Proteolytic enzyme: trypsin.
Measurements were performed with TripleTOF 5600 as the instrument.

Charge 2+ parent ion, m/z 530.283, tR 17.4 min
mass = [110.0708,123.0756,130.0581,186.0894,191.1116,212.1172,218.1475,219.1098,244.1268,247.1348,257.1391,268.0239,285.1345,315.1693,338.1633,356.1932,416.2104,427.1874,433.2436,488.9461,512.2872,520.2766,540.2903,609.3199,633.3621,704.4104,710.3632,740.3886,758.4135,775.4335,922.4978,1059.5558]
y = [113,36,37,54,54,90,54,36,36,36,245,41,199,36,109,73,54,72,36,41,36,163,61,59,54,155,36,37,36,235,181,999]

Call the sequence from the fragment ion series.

Converting the precursor at m/z 530.283 (2+) to neutral mass gives 1058.551 Da.

The y-ion series, read from the C-terminus, with a start of 19.018 (water plus a proton):
y2 218.1475: +199.1297 = a mass that would fit A + K
y4 433.2436: +215.0961 = a mass that would fit N + T, or Q + S
y5 520.2766: +87.0330 = S
y6 633.3621: +113.0855 = L/I
y8 775.4335: +142.0714 = maybe A + A
y9 922.4978: +147.0643 = F
Delta (MH+ - last y): 137.06 = H

Stepping through the b ions from the N-terminus, beginning from a proton (1.007):
b2 285.1345: +284.1272 = a mass that would fit F + H
b? 540.2903: +255.1558 = a mass that would fit R + V

That gives HF<142.0714>LS<215.0961><199.1297>; these steps do not settle the rest. L stands for leucine or isoleucine, which have the same mass.

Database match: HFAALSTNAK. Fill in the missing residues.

142.0714 = AA (calculated 142.074)
215.0961 = TN (calculated 215.091)
199.1297 = AK (calculated 199.132)
The peptide's calculated mass is 1058.551 Da.

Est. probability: 99%
Annotation: y2 at 218.1475, y4 at 433.2436, y5 at 520.2766, y6 at 633.3621, y8 at 775.4335, y9 at 922.4978, b2 at 285.1345, b5 at 540.2903, y3-NH3 at 315.1693, y4-NH3 at 416.2104, y8-NH3 at 758.4135, b3-H2O at 338.1633, b6-H2O at 609.3199, b7-H2O at 710.3632, a2 at 257.1391, prec at 1059.5558, internal NA at 186.0894, immonium H at 110.0708